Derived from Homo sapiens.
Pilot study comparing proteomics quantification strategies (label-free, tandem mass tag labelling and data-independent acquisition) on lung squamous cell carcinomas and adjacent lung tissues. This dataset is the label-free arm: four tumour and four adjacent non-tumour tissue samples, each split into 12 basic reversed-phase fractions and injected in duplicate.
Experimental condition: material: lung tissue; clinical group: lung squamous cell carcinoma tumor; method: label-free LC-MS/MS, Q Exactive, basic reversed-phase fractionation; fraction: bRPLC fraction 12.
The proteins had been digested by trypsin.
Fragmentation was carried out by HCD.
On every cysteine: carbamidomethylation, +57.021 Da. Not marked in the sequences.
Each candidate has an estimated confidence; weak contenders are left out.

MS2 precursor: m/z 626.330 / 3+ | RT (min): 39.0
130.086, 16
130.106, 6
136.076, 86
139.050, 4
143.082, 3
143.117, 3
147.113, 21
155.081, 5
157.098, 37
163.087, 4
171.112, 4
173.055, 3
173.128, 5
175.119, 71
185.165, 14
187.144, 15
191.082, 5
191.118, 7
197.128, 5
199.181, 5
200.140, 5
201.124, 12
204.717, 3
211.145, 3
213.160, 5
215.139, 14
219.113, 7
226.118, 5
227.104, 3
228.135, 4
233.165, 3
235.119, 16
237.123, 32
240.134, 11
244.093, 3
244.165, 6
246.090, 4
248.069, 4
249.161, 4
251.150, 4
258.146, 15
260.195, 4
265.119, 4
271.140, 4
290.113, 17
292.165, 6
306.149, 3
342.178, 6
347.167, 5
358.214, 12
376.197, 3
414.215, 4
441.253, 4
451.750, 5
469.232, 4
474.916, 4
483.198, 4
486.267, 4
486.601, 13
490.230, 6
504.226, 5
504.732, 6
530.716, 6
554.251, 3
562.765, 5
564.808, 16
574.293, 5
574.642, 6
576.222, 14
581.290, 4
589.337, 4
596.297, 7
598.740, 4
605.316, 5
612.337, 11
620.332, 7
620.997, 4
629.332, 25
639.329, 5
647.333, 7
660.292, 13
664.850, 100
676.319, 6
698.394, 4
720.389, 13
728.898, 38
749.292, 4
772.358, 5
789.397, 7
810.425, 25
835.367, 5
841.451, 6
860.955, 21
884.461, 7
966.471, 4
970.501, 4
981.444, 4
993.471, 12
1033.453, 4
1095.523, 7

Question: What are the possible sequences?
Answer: [Carbamyl]-ITYKAENLGEVLRGDR
Assignment confidence: 90%

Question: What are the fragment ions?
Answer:
mz,ion
175.119,y1+
347.167,y3+
358.214,y6++
564.808,y10++
629.332,y11++
664.850,y12++
728.898,y13++
486.267,y13+++
810.425,y14++
860.955,y15++
157.098,b1+
258.146,b2+
698.394,y6-NH3+
884.461,y8-NH3+
720.389,y13-NH3++
240.134,b2-H2O+
143.117,int LG-CO
171.112,int LG
173.055,int GD
185.165,int VL-CO
200.140,int KA
213.160,int VL
228.135,int NL
237.123,int TY-CO
244.093,int EN
265.119,int TY
292.165,int YK
136.076,Y immonium